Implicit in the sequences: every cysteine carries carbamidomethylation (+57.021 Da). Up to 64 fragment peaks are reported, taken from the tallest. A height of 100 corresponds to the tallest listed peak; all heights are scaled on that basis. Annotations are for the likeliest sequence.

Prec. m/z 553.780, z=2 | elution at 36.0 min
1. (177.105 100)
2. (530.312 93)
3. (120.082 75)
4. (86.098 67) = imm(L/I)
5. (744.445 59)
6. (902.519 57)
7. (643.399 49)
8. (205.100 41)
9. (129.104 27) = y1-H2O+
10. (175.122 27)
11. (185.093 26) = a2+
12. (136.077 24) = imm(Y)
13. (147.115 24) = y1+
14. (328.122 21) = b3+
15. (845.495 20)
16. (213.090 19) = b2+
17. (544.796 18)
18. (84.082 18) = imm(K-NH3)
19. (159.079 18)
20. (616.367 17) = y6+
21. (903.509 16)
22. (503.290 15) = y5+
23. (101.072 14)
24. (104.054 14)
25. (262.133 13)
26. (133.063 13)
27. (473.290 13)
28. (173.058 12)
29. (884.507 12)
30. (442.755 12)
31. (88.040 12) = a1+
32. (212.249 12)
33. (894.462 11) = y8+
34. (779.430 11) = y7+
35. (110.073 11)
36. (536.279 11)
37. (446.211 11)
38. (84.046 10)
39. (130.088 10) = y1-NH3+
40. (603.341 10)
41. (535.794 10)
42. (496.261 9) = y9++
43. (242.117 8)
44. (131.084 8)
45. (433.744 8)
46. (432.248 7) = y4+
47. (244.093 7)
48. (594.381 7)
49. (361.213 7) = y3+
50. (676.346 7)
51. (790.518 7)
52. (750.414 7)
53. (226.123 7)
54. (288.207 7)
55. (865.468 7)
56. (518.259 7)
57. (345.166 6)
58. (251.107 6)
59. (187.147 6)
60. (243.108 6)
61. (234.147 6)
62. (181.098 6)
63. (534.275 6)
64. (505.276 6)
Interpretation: DPDYLAAVDK, very strong, 99%
Chemical formula: C49H75N11O18
Monoisotopic mass: 1105.5292 Da
Explained intensity: 27%
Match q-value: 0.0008
Taxon: Homo sapiens
Observed mass: 1105.545 Da
Stretches of unproven order: V8-D9

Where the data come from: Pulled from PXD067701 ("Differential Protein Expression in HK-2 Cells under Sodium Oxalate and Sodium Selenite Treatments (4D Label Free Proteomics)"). The biological source of the sample is Homo sapiens. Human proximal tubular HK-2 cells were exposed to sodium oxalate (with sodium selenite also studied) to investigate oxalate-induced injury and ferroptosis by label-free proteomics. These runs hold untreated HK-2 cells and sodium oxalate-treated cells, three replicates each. Recorded for this sample: strain: HK-2; material: cells; treatment: sodium oxalate. Digested with trypsin. Spectra were recorded on Q Exactive using HCD fragmentation.